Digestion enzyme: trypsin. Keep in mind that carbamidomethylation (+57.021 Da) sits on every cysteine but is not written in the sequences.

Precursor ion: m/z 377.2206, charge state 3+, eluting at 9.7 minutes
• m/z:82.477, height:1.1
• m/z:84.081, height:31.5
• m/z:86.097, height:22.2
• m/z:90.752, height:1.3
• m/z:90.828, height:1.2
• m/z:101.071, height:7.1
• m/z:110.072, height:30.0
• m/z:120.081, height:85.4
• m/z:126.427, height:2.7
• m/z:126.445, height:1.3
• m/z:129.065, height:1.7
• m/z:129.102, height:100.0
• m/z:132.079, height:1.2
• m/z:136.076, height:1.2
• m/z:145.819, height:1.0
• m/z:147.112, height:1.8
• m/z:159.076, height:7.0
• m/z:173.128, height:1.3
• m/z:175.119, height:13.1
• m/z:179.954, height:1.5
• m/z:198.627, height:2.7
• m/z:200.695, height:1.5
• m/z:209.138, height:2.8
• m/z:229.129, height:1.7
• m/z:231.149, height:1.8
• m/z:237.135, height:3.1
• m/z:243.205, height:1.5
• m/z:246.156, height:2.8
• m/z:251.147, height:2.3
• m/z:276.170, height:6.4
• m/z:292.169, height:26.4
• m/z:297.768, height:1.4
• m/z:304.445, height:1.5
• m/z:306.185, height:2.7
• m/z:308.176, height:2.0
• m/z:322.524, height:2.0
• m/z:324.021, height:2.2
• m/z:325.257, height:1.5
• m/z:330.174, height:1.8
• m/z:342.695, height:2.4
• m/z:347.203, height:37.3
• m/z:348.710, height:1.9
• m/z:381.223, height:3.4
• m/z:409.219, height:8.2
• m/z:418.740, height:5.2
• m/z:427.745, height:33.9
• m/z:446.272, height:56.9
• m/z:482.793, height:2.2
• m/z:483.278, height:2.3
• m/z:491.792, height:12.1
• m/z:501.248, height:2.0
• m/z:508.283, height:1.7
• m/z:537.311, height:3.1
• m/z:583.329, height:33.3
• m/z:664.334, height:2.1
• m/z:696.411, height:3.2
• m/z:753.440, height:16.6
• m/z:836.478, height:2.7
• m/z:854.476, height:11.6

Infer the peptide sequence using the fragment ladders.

In neutral form, the 3+ precursor at m/z 377.2206 has a mass of 1128.640 Da.

From the C-terminus, the y series, with water plus one proton (19.018) as its origin:
y1 175.119: +156.101 = R
y2 246.156: +71.037 = A
y3 347.203: +101.047 = T
y4 446.272: +99.069 = V
y5 583.329: +137.057 = H
y6 696.411: +113.082 = L/I
y7 753.440: +57.029 = G
y8 854.476: +101.036 = T
Last y ion to whole peptide (MH+): 275.17 = possibly F + K

These singly charged ions give only part of the sequence: [275.17 Da]TGLHVTAR. Leu and Ile weigh the same, so both are written L.

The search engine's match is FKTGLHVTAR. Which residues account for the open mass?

FK weighs 275.163, for the gap of 275.17.
Calculated mass 1128.640 Da; observed 1128.640 Da.

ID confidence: 0.99
Fragment annotation: 120.081 is immonium F | 446.272 is y4 | 347.203 is y3 | 427.745 is y8(2+) | 583.329 is y5 | 84.081 is immonium K-NH3 | 110.072 is immonium H | 292.169 is y5(2+) | 86.097 is immonium L/I | 753.440 is y7 | 175.119 is y1 | 491.792 is y9(2+) | 854.476 is y8 | 409.219 is TGLH internal | 159.076 is TG internal | 276.170 is b2 | 418.740 is y8-H2O(2+) | 696.411 is y6 | 237.135 is HV internal | 209.138 is HV-CO internal | 246.156 is y2 | 836.478 is y8-H2O | 342.695 is b6(2+) | 483.278 is y9-NH3(2+) | 348.710 is y6(2+) | 330.174 is y3-NH3 | 229.129 is y2-NH3